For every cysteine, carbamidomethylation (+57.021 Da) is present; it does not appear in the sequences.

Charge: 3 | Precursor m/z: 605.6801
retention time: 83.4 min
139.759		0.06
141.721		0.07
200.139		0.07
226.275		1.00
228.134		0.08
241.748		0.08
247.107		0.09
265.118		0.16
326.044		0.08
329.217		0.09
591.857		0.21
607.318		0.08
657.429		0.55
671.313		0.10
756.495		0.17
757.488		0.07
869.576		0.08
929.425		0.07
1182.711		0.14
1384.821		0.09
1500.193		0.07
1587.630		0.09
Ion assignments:
657.43,y6
329.22,y6^2
756.50,y7
869.58,y8
1182.71,y11
591.86,y11^2
929.43,b8-NH3
265.12,a2
200.14,internal LN-CO
228.13,internal LN
Peptide candidates:
#1 EYLNLPSEIVPATLKK (very likely)
PTMs: none
Formula: C84H139N19O25
Theoretical neutral mass: 1814.0190 Da
Precursor error: -0.3 ppm
Explained intensity: 47%
Bond coverage: 4 of 15
Species: Chlamydomonas reinhardtii
Stretches of unproven order: E1-L5, P6-E8, P11-K16

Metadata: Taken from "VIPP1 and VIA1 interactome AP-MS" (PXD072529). Species listed for the study: Synechocystis sp. PCC 6803 and Chlamydomonas reinhardtii. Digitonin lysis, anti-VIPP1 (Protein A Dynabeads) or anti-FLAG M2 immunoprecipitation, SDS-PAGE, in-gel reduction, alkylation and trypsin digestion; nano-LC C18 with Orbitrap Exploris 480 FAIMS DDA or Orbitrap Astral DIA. Conditions of this sample: extract: co-immunoprecipitation eluate, in-gel trypsin digest. The digest was prepared with trypsin. The fragments were produced by HCD.